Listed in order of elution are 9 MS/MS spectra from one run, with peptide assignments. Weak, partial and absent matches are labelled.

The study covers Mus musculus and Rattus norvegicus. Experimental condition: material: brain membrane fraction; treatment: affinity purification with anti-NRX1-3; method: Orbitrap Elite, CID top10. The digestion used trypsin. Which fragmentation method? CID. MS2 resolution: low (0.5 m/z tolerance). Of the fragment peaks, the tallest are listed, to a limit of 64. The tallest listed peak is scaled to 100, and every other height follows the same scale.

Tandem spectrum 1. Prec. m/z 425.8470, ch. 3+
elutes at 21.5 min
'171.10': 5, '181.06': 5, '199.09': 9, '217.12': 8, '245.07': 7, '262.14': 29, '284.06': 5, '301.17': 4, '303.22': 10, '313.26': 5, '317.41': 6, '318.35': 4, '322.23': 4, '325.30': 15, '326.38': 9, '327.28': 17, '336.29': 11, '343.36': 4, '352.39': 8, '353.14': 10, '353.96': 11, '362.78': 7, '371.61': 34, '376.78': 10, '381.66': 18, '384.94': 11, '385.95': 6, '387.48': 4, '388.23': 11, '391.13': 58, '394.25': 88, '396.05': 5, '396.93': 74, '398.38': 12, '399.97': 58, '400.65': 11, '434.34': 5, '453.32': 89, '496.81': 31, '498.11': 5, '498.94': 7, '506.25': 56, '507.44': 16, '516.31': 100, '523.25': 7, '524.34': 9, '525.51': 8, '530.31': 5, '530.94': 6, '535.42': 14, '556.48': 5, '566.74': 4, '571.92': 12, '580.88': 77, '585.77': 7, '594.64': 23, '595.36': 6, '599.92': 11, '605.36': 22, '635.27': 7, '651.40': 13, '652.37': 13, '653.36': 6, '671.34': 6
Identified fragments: a2 217.12; b2 245.07; y2 262.14; y5++ 303.22; b6-H2O++ 327.28; b6++ 336.29; b4-H2O 353.14; y6++ 371.61; b7-H2O++ 376.78; y3 391.13; y7++ 453.32; y4 506.25; y4 iso1 507.44; y9++ 516.31; y10-H2O++ 571.92; y10++ 580.88; y5 605.36; b6 671.34
Sequence: DEGS(-18.01)YHVDESR - speculative, 35%; DE(-18.01)GSYHVDESR - speculative, 35%; D(-18.01)EGSYHVDESR - speculative, 10%
The peaks do not settle the modification site.

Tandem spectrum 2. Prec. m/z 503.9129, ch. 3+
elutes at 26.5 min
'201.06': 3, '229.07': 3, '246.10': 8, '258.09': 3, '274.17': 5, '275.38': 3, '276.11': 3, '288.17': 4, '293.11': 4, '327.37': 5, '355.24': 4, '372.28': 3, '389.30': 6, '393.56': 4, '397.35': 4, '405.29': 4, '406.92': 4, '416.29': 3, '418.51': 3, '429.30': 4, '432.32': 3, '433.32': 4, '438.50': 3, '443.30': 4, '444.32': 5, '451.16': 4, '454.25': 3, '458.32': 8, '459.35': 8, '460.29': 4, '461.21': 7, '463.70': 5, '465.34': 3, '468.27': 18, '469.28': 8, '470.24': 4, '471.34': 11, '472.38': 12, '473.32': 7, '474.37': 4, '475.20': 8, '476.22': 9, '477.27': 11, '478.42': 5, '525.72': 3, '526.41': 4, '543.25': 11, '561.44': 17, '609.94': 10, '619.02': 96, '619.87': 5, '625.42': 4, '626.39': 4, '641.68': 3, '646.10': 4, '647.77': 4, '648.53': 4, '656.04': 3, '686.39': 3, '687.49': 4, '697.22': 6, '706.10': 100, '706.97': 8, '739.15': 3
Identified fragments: b2 274.17; b3 389.30; y12+++ 471.34; y4 472.38; y5 or b5-H2O 543.25; y10++ or b5 561.44; y11++ 619.02; y12++ 706.10
Sequence: VC(+71.04)DATYDKAPVEK - fair, 75%

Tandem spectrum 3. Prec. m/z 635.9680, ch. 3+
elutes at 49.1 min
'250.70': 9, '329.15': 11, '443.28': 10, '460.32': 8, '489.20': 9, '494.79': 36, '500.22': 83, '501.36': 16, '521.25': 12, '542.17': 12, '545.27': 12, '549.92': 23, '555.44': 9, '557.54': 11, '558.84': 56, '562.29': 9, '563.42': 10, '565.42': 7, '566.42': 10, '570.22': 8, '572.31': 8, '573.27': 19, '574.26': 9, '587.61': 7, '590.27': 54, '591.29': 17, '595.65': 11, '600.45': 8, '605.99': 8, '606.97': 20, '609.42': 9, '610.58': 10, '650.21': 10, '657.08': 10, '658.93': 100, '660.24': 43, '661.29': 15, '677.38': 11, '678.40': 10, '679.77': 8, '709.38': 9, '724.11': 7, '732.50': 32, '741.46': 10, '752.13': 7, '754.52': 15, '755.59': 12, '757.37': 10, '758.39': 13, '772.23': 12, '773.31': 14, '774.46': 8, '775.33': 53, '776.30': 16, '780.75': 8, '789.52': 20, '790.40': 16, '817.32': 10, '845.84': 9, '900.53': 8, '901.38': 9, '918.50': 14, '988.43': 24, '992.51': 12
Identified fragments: y4++ 250.70; b3 329.15; b4 443.28; y8++ 494.79; y4 500.22; y4 iso1 501.36; y9++ 558.84; a5 562.29; b10++ 566.42; b5-H2O 572.31; b5-NH3 573.27; b5-NH3 iso1 574.26; b5 590.27; b5 iso1 591.29; y11++ 658.93; y5 660.24; y5 iso1 661.29; b6 677.38; y12++ 732.50; y6 775.33; y6 iso1 776.30; y13++ 789.52; y14++ 845.84; b8-H2O 900.53; b8 918.50; y8 988.43
Sequence: TNINFSLQGK(+27.99)DC(+57.02)PNNR - good, 90%
PTMs: formylation on K10 and carbamidomethylation on C12
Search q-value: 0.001

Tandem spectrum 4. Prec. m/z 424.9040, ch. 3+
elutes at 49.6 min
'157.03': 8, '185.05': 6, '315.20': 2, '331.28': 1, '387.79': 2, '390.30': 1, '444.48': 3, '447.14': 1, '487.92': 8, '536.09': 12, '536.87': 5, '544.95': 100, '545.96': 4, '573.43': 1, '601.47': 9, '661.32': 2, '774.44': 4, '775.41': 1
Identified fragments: b3 315.20; y6++ 387.79; y7++ 444.48; y10++ 601.47; y6 774.44; y6 iso1 775.41
Sequence: AKS(+27.99)ALEVVWNK - tentative, 55%; (+27.99)-AKSALEVVWNK - speculative, 25%; AK(+27.99)SALEVVWNK - speculative, 5%
The peaks do not settle the modification site.

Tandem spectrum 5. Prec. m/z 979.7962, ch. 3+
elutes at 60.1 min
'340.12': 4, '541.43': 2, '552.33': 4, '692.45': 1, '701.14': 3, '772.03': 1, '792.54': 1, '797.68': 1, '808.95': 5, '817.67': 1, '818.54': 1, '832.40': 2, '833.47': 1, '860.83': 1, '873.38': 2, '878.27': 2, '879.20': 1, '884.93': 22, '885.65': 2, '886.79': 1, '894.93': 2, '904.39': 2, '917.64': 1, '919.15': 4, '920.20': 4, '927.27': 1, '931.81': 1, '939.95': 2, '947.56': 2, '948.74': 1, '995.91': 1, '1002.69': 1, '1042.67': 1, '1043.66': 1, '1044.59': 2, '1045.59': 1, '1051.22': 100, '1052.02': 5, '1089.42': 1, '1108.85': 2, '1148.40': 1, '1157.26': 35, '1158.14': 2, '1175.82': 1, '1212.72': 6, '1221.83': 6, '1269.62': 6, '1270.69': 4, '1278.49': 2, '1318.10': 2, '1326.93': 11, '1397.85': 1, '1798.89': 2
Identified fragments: y18+++ 701.14; y7 873.38; y23+++ 884.93; y18++ 1051.22; y20++ 1157.26; y21-H2O++ 1212.72; y21++ 1221.83; y11 1269.62; y11 iso1 1270.69; y22++ 1278.49; y23++ 1326.93
Sequence: (+27.99)-EGAPIEPDPPVSHWKPEAVYYEDGAR - fair, 75%

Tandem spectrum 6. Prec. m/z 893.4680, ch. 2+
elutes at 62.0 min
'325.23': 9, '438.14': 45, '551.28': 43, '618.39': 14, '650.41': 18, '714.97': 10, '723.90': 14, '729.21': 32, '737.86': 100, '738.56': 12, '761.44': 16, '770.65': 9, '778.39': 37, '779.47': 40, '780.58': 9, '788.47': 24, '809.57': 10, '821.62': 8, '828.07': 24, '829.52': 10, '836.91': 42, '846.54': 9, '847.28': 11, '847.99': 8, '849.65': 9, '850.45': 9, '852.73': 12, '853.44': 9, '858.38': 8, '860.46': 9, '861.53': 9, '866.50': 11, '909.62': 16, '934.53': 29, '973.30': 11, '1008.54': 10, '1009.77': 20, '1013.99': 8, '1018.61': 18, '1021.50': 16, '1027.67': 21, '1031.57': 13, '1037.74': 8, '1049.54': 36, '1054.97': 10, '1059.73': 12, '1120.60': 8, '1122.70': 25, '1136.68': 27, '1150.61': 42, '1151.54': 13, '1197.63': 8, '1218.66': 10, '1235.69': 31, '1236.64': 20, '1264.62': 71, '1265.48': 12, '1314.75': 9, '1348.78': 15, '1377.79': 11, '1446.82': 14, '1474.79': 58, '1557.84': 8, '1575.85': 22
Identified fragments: y3 438.14; y4 551.28; b6-H2O 618.39; y5 650.41; y13++ 737.86; y6-NH3 761.44; y6 778.39; y14-H2O++ 779.47; y14++ 788.47; y15++ 836.91; y7-NH3 860.46; b9 909.62; y8 934.53; b10 1008.54; y9-H2O 1031.57; y9 1049.54; b11 1136.68; y10 1150.61; y10 iso1 1151.54; b12-NH3 1218.66; b12 1235.69; b12 iso1 1236.64; y11 1264.62; y11 iso1 1265.48; b13 1348.78; y12 1377.79; y13 1474.79; y14-H2O 1557.84; y14 1575.85
Sequence: IPTPLNTS(+27.99)GVQVIC(+57.02)MK - tentative, 50%; IPTPLNT(+27.99)SGVQVIC(+57.02)MK - speculative, 35%
The peaks do not settle the modification site.

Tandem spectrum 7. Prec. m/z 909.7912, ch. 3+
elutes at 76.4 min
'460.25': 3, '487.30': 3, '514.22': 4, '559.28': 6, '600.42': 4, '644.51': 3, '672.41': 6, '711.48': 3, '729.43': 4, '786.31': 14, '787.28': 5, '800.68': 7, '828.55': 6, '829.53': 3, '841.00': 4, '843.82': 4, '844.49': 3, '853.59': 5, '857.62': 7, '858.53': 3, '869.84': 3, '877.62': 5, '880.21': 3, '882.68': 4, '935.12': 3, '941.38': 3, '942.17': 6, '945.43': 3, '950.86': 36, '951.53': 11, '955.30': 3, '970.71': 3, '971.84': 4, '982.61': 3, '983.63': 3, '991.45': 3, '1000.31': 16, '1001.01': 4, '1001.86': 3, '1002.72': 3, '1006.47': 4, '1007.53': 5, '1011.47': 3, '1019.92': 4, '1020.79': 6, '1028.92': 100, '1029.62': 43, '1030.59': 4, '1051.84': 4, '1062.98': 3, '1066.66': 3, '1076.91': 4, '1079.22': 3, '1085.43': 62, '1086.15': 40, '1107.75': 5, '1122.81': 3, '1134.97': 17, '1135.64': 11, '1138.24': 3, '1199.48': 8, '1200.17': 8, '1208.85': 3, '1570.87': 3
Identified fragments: b4 460.25; y4 487.30; b5 559.28; y5 600.42; b6 672.41; b7-H2O 711.48; b7 729.43; y13++ or y6 786.31; b8 828.55; b8 iso1 829.53; y7 857.62; y7 iso1 858.53; y16++ 950.86; y8 970.71; y17++ 1000.31; y18++ 1028.92; y19++ 1085.43; y9 1107.75; y20++ 1134.97; y21++ 1199.48; y10 1208.85; y13 1570.87
Sequence: LGC(+57.02)EVLGVS(+27.99)VDSQFTHLAWINTPR - fair, 75%; LGC(+57.02)EVLGVSVDS(+27.99)QFTHLAWINTPR - speculative, 10%
The peaks do not settle the modification site.

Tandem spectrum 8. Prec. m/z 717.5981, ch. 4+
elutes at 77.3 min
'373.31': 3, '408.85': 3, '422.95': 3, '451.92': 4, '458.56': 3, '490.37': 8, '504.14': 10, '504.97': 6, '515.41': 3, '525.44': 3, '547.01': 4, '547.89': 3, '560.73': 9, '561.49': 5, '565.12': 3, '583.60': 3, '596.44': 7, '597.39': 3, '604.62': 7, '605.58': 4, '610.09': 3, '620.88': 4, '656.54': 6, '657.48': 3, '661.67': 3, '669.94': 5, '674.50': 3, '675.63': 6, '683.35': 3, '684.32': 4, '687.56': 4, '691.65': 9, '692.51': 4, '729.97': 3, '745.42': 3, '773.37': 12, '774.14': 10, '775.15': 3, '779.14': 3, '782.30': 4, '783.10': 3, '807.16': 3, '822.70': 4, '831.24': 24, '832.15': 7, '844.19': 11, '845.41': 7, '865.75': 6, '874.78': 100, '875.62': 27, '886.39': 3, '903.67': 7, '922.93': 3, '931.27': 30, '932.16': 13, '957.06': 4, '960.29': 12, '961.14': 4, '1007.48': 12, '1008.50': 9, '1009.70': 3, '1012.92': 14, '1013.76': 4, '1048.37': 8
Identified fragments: b8++ 504.14; b9++ 560.73; y5 596.44; y5 iso1 597.39; y12++ 656.54; b5-H2O 684.32; b6 773.37; y15++ 831.24; y16++ 874.78; y17++ 931.27; b8 1007.48; b8 iso1 1008.50; y18++ 1012.92; y19++ 1048.37
Sequence: MHC(+71.04)C(+57.02)VAAYISDYAFLGTALLPHQSK - speculative, 35%

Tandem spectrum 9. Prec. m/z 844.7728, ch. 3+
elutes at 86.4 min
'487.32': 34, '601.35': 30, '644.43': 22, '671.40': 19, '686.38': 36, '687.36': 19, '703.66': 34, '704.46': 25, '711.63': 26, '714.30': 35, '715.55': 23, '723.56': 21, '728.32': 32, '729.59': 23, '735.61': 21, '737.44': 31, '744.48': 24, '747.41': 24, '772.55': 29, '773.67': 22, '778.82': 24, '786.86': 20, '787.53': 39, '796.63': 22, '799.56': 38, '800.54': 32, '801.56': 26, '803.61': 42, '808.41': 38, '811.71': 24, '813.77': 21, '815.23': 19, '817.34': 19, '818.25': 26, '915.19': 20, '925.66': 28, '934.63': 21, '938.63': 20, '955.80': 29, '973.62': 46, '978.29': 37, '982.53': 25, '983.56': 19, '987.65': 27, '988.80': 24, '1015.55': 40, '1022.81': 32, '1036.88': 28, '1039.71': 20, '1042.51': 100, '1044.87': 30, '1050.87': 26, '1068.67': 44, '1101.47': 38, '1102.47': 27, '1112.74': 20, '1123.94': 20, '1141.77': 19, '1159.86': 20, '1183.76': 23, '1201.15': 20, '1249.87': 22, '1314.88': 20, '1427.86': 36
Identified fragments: b7 747.41; y7 803.61; b17++ 915.19; y9 973.62; b19++ 1015.55; b10 1042.51; y10 1159.86; b22++ 1201.15
Sequence: EVVQGSFVPVPSFWGLVNSAWNL - good, 90%
PTMs: none
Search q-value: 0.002
Peptide ends: one end was not made by the enzyme